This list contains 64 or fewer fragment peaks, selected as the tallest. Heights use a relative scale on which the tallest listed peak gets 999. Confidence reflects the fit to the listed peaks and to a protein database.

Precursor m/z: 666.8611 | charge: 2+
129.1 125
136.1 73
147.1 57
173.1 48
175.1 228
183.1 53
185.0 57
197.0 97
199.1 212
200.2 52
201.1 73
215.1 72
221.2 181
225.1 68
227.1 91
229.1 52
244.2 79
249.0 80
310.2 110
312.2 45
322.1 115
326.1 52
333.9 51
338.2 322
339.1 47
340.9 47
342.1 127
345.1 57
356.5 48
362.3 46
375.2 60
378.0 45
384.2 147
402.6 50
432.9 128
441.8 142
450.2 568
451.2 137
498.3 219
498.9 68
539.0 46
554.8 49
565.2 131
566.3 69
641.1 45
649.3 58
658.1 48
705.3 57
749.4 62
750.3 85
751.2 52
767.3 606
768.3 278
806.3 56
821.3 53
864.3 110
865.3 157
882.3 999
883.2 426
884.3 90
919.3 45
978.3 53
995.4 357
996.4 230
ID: (-nh3)-QLLLDTTDKFR [0.99]
PTMs: ammonia loss on the N-terminus
Chemical formula: C60H97N15O19
Explained intensity: 62%
Bond coverage: 8 of 10
From protein: Spectrin beta chain, non-erythrocytic 2 (Sptbn2, Q9QWN8)
Protein positions: 1901-1911
Organism: Rattus norvegicus
Precursor neutral mass: 1331.708 Da
Stretches of unproven order: Q1-L2
Fragment ions:
175.1 → y1 +R
322.1 → y2 +F
450.2 → y3 +K
565.2 → y4 +D
767.3 → y6 +TT
384.2 → y6^2+
882.3 → y7 +D
441.8 → y7^2+
995.4 → y8 +L
498.3 → y8^2+
554.8 → y9^2+ +L
225.1 → b2 +(-nh3)-QL
338.2 → b3 +L
749.4 → y6-H2O
864.3 → y7-H2O
978.3 → y8-NH3
197.0 → a2
310.2 → a3
750.3 → b7-H2O or y6-NH3
865.3 → b8-H2O or y7-NH3
883.2 → y7 isotope
996.4 → y8 isotope

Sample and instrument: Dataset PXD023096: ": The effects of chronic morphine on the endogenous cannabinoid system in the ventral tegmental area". Source species: Rattus norvegicus. Sample details: strain: Sprague Dawley; material: ventral tegmental area tissue; extract: RIPA lysate, SDS-PAGE in-gel trypsin digest. MS used: Orbitrap Fusion Lumos. The fragment scans are low resolution (about ±0.5 m/z).